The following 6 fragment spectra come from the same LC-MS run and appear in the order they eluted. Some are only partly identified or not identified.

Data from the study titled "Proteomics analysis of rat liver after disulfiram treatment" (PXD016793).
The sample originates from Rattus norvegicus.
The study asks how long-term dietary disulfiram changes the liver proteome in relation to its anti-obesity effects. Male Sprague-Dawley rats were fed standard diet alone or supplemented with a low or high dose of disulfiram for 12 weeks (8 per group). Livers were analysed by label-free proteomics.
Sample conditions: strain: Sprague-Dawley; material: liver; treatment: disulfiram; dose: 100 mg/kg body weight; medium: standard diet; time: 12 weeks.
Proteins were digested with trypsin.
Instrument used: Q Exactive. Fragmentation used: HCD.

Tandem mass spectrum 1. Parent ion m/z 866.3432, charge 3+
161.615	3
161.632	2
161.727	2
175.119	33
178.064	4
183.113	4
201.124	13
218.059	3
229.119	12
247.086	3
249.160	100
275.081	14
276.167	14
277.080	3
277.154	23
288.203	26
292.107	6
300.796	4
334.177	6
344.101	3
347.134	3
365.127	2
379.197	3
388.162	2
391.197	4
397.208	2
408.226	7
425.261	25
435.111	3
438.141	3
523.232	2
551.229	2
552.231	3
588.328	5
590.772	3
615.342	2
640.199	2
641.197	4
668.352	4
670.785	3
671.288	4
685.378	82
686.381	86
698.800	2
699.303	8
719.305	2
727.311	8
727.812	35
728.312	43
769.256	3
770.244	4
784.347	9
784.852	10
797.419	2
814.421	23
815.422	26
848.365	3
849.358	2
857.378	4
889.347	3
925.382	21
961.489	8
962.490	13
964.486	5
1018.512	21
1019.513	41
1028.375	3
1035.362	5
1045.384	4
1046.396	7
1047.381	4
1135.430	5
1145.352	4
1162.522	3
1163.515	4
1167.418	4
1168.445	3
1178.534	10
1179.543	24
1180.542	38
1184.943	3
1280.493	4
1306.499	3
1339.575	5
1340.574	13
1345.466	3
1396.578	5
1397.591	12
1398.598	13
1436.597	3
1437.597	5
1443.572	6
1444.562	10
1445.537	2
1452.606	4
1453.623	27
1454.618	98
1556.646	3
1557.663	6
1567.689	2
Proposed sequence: EVVSLTEEC[+57.0215]C[+57.0215]AEGADPNC[+57.0215]YDTR plus a sodium ion in place of a proton (+21.982 Da), site not determined
Certainty: 30%
Fragment matches: 175.119 = y1, 201.124 = a2, 229.119 = b2, 276.167 = y2, 391.197 = y3, 397.208 = b4-H2O, 925.382 = y7, 1035.362 = y17 2+, 1135.430 = y19 2+, 1184.943 = y20 2+, 1280.493 = y11-NH3

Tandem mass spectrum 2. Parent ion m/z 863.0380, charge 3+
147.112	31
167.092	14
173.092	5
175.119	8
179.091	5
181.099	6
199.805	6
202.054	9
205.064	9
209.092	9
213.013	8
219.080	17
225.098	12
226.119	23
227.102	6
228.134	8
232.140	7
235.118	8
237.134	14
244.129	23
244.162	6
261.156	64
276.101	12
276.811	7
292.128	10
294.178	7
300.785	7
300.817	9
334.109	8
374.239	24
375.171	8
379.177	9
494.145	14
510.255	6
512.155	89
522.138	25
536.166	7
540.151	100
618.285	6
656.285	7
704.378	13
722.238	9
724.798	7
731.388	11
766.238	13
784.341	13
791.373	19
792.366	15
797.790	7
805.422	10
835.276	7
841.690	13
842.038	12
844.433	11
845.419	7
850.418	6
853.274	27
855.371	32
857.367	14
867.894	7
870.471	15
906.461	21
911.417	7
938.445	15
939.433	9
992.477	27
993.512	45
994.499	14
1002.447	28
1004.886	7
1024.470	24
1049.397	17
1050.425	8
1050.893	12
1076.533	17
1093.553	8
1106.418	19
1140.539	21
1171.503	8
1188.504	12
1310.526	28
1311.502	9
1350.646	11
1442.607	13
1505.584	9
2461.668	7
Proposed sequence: C[+39.9949]GDSHPESPVGFGHM[+15.9949]STTGC[+57.0215]ILNK
Certainty: 70%
Fragment matches: 147.112 = y1, 209.092 = internal-PE-H2O, 225.098 = internal-SH, 227.102 = internal-PE, 228.134 = internal-LN, 235.118 = internal-HP, 244.129 = y2-NH3, 244.162 = y4 2+, 261.156 = y2, 374.239 = y3, 510.255 = internal-PESPV, 512.155 = a5, 522.138 = b5-H2O, 540.151 = b5, 704.378 = y6, 766.238 = b7, 797.790 = b15 2+, 805.422 = y7, 835.276 = b8-H2O, 853.274 = b8, 857.367 = precursor-NH3 3+, 906.461 = y8, 911.417 = y17 2+, 992.477 = y19-CH4SO 2+, 993.512 = y9, 1024.470 = y19 2+, 1049.397 = b10, 1050.893 = b20 2+, 1076.533 = y10-CH4SO, 1106.418 = b11, 1140.539 = y10, 1310.526 = b13

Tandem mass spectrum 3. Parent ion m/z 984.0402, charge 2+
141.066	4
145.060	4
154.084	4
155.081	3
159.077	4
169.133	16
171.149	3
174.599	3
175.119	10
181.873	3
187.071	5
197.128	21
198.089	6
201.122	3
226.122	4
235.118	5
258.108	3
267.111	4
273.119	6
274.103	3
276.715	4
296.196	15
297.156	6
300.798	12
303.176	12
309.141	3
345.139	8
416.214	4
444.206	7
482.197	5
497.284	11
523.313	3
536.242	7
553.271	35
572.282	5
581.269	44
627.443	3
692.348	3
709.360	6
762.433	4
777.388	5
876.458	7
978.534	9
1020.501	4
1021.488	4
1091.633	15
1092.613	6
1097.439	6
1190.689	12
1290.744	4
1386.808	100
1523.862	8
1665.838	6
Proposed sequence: VSQEHPVVLTK[+57.0215]FIEGAR
Certainty: 35%
Fragment matches: 159.077 = internal-EG-CO, 169.133 = internal-PV-CO, 175.119 = y1, 187.071 = internal-EG, 197.128 = internal-PV, 235.118 = internal-HP, 258.108 = internal-QE, 267.111 = internal-EH, 296.196 = internal-PVV, 297.156 = b3-H2O, 303.176 = y3, 345.139 = internal-SQE, 416.214 = a4, 444.206 = b4, 482.197 = internal-SQEH, 553.271 = a5, 581.269 = b5, 762.433 = y13 2+, 777.388 = b7, 876.458 = b8, 978.534 = y8, 1091.633 = y9, 1190.689 = y10, 1386.808 = y12, 1523.862 = y13

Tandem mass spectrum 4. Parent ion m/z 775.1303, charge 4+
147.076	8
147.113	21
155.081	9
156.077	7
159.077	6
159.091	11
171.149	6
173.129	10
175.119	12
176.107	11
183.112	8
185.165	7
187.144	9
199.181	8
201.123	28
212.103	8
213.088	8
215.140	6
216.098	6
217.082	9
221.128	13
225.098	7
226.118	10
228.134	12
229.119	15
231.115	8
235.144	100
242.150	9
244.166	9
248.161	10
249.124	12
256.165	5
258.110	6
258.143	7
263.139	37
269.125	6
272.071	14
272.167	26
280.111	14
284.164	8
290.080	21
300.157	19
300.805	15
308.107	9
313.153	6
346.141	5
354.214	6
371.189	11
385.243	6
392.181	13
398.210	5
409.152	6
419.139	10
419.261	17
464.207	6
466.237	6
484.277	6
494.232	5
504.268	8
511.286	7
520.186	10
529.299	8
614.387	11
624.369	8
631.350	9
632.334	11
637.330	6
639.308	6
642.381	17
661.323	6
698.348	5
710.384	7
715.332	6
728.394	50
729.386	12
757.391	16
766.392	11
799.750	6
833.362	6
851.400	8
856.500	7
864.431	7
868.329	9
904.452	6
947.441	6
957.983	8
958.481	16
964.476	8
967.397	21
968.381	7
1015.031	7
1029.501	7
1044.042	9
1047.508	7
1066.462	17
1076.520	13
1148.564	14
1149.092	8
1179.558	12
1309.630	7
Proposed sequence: YVEC[+57.0215]FTGPNIMAMHTM[+15.9949]LINKPPDSGKK via the M+2 peak
Certainty: 40%
Not ruled out: YVEC[+57.0215]FTGPNIM[+15.9949]AMHTMLINKPPDSGKK via the M+2 peak 25%; YVEC[+57.0215]FTGPNIMAM[+15.9949]HTMLINKPPDSGKK via the M+2 peak 20%
Fragment matches, assuming the first: 147.113 = y1, 235.144 = a2, 263.139 = b2, 269.125 = internal-GPN, 392.181 = b3, 409.152 = internal-C[+57.0215]FT, 419.261 = y4, 710.384 = y7-H2O, 728.394 = y7, 957.983 = y17 2+, 958.481 = y17 2+ isotope

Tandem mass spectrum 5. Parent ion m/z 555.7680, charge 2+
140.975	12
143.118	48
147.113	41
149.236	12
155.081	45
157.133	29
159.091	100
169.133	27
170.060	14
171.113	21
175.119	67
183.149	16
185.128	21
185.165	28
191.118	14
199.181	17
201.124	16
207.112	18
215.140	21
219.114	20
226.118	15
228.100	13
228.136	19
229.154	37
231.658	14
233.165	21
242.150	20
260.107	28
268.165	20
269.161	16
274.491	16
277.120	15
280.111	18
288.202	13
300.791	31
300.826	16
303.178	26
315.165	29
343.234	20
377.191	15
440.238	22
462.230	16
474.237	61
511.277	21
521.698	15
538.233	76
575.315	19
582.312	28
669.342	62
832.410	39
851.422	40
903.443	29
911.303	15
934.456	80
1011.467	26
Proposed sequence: VC[+57.0215]FELFAD[-18.0106]K
Certainty: 40%
Fragment matches: 147.113 = y1, 226.118 = y2-H2O, 260.107 = b2, 315.165 = y3, 462.230 = y4, 575.315 = y5, 851.422 = y7, 1011.467 = y8

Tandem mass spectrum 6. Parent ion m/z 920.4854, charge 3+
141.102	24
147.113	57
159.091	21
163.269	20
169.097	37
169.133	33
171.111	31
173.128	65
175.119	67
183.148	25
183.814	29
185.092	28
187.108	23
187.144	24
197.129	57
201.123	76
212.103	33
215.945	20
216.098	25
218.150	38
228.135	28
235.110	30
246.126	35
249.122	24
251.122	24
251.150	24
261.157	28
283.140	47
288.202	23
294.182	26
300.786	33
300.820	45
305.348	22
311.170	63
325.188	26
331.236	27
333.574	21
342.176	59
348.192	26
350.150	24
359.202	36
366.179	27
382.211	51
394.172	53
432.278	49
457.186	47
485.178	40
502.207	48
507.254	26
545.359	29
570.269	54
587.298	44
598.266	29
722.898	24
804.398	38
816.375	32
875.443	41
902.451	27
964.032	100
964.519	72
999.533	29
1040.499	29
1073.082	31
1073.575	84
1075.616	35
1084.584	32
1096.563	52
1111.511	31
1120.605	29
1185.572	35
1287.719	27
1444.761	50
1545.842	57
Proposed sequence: LGGNC[+57.0215]IFAPANVTSEK[+57.0215]EVQAALTLAK
Certainty: 60%
Not ruled out: LGGNC[+57.0215]IFAPANVTSEKE[+57.0215]VQAALTLAK 5%; LGGNC[+57.0215]IFAPANVTSE[+57.0215]KEVQAALTLAK 5%
Fragment matches, assuming the first: 147.113 = y1, 171.111 = b2, 201.123 = y2-NH3, 218.150 = y2, 228.135 = b3, 283.140 = internal-PAN, 331.236 = y3, 342.176 = b4, 382.211 = internal-PANV, 432.278 = y4, 485.178 = b5-NH3, 502.207 = b5, 545.359 = y5, 598.266 = b6-NH3, 722.898 = y13 2+, 816.375 = b8-NH3, 964.032 = y18 2+, 999.533 = y19 2+, 1073.082 = y20 2+, 1120.605 = y21-H2O 2+, 1545.842 = y14